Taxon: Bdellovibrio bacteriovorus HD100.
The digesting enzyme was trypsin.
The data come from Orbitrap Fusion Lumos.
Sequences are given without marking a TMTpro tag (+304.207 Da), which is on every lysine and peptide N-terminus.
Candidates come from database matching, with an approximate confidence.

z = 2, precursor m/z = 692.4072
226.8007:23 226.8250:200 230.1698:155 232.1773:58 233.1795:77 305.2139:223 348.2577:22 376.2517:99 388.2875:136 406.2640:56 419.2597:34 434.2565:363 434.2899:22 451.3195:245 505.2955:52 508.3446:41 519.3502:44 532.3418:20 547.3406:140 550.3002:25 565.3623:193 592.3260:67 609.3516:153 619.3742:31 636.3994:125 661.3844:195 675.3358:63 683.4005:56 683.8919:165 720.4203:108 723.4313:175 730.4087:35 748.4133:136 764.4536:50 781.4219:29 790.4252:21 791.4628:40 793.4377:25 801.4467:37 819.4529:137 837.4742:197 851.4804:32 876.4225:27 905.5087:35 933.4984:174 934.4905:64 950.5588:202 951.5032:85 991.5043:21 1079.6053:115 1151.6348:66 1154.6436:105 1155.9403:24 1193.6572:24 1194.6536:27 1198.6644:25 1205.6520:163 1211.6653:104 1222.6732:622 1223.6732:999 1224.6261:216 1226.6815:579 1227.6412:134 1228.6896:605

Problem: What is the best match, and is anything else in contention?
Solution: ELNSANK, very high

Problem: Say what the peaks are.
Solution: 305.21 cleaved tag, 406.26 a1+, 434.26 b1+, 434.29 y1-NH3+, 451.32 y1+, 519.35 a2+, 547.34 b2+, 565.36 y2+, 619.37 y3-NH3+, 636.40 y3+, 661.38 b3+, 683.40 p-H2O++, 683.89 p-NH3++, 720.42 a4+, 723.43 y4+, 730.41 b4-H2O+, 748.41 b4+, 791.46 a5+, 801.45 b5-H2O+, 819.45 b5+, 837.47 y5+, 933.50 b6+, 950.56 y6+